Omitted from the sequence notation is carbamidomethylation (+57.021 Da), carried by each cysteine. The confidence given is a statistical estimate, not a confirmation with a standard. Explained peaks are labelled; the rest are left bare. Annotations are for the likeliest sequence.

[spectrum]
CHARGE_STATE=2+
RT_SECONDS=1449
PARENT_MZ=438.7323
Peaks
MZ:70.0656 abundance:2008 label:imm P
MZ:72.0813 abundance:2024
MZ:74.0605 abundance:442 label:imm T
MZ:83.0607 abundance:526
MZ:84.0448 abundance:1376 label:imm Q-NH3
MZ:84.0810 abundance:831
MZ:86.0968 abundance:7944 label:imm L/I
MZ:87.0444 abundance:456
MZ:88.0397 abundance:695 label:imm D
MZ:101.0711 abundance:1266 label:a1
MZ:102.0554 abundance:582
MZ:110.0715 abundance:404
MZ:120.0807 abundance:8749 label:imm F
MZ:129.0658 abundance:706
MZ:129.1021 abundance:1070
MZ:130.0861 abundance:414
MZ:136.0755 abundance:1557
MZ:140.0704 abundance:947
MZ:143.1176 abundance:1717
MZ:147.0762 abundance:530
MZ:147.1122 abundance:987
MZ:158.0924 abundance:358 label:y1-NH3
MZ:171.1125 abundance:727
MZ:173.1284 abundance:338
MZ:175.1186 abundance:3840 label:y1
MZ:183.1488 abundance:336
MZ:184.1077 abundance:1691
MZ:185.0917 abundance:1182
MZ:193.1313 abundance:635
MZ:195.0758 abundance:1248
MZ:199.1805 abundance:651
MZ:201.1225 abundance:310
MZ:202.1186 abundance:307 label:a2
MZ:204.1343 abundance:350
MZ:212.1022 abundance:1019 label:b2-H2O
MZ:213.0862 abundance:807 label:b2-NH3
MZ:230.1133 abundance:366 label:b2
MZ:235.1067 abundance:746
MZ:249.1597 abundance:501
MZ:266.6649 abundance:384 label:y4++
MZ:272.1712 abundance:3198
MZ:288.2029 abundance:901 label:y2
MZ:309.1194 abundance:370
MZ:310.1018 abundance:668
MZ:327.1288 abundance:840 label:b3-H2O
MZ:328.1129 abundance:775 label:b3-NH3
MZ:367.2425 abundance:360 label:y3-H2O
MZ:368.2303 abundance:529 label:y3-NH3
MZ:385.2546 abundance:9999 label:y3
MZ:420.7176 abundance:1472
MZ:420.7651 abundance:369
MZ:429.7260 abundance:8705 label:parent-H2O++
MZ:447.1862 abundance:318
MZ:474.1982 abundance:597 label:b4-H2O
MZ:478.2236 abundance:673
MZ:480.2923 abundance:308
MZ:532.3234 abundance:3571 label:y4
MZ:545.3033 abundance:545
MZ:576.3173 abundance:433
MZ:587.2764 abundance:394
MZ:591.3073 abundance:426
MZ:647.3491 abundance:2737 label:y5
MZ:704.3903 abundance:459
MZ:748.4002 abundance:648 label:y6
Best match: QTDFPLR (almost certain)
Monoisotopic mass: 875.4501 Da
Error: -0.1 ppm
Intensity explained: 66%
Cleavages seen: 6 of 6
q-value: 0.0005
Measured neutral mass: 875.450 Da
Order not fixed by the main ion series: none

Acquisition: Sample details: material: salivary glands (mature females); extract: soluble protein, trypsin digest. Digestion: trypsin. For these measurements the instrument was Q Exactive Plus.